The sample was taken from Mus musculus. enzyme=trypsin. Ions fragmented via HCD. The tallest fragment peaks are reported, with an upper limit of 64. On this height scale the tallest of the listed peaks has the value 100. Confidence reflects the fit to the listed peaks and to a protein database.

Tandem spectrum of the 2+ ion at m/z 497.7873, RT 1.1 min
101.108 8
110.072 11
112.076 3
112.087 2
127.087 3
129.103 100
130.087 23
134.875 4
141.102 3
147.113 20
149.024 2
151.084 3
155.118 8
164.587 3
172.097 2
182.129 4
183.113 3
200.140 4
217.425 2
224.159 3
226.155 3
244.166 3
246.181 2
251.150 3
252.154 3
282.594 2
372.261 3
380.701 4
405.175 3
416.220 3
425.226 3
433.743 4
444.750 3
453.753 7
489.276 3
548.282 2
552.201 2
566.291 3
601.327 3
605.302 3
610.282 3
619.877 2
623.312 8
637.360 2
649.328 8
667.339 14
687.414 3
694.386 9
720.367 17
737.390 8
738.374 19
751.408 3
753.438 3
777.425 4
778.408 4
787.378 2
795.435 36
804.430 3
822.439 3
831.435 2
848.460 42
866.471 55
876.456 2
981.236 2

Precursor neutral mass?
By the relation M = (m/z − 1.00728) × 2, M is 993.560 Da.

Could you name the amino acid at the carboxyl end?
Lysine, K.

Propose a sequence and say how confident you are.
KEHDLKPK
Chance of being right: 90%

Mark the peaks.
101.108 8 a1
110.072 11 imm. H
112.076 3 n/a
112.087 2 n/a
127.087 3 n/a
129.103 100 y1-H2O
130.087 23 y1-NH3
134.875 4 n/a
141.102 3 n/a
147.113 20 y1
149.024 2 n/a
151.084 3 n/a
155.118 8 n/a
164.587 3 n/a
172.097 2 n/a
182.129 4 n/a
183.113 3 n/a
200.140 4 n/a
217.425 2 n/a
224.159 3 n/a
226.155 3 y2-H2O
244.166 3 y2
246.181 2 n/a
251.150 3 n/a
252.154 3 n/a
282.594 2 n/a
372.261 3 y3
380.701 4 n/a
405.175 3 n/a
416.220 3 b7-NH3++
425.226 3 y7-NH3++
433.743 4 y7++
444.750 3 n/a
453.753 7 n/a
489.276 3 precursor-NH3++
548.282 2 n/a
552.201 2 n/a
566.291 3 n/a
601.327 3 n/a
605.302 3 b5-H2O
610.282 3 n/a
619.877 2 n/a
623.312 8 b5
637.360 2 n/a
649.328 8 n/a
667.339 14 n/a
687.414 3 n/a
694.386 9 n/a
720.367 17 n/a
737.390 8 n/a
738.374 19 n/a
751.408 3 b6
753.438 3 n/a
777.425 4 n/a
778.408 4 n/a
787.378 2 n/a
795.435 36 n/a
804.430 3 n/a
822.439 3 n/a
831.435 2 b7-NH3
848.460 42 b7
866.471 55 y7
876.456 2 n/a
981.236 2 n/a

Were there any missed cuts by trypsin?
Yes, 1; the enzyme did not cut after K1.

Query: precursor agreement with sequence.
The expected m/z is 497.7876, making the error -0.7 ppm.